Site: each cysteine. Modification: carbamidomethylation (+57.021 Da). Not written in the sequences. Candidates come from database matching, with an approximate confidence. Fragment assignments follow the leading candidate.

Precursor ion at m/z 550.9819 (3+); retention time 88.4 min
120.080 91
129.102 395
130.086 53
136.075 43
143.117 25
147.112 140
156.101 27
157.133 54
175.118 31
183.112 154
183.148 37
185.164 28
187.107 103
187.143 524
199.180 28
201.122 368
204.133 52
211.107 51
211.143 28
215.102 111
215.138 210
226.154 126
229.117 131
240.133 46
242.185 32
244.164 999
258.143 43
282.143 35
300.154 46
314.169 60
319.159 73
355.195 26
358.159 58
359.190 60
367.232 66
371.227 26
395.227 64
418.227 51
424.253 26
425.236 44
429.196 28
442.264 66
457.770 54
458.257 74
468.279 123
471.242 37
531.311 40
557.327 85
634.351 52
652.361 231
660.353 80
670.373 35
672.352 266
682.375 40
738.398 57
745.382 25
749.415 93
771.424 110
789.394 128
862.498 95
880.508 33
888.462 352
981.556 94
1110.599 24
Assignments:
147.112 → y1 +K
244.164 → y2 +P
359.190 → y3 +D
458.257 → y4 +V
557.327 → y5 +V
672.352 → y6 +D
771.424 → y7 +V
981.556 → y9 +PL
1110.599 → y10 +E
229.117 → b2 +EV
300.154 → b3 +A
670.373 → b6 +IKE
880.508 → b8 +PL
129.102 → y1-H2O
130.086 → y1-NH3
226.154 → y2-H2O
211.107 → b2-H2O
282.143 → b3-H2O
395.227 → b4-H2O
652.361 → b6-H2O
749.415 → b7-H2O
862.498 → b8-H2O
201.122 → a2
183.148 → int(PL-CO)
187.107 → int(VD-CO)
211.143 → int(PL)
215.102 → int(VD)
240.133 → int(KE-H2O)
242.185 → int(IK)
258.143 → int(KE)
314.169 → int(VDV)
355.195 → int(KEP)
371.227 → int(IKE)
425.236 → int(PLVD)
429.196 → int(DVVD)
442.264 → int(AIKE)
468.279 → int(IKEP)
Matches:
1) EVAIKEPLVDVVDPK (prob. 0.99)
Mods: none
Precursor error: -0.1 ppm
Protein's organism: Sparus aurata
Observed mass: 1649.924 Da
Stretches of unproven order: E1-V2, I4-K5, P7-L8

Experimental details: Species sampled: Sparus aurata. Recorded for this sample: material: skin mucus; treatment: hypoxia. Cleaved with trypsin. Instrument | Q Exactive.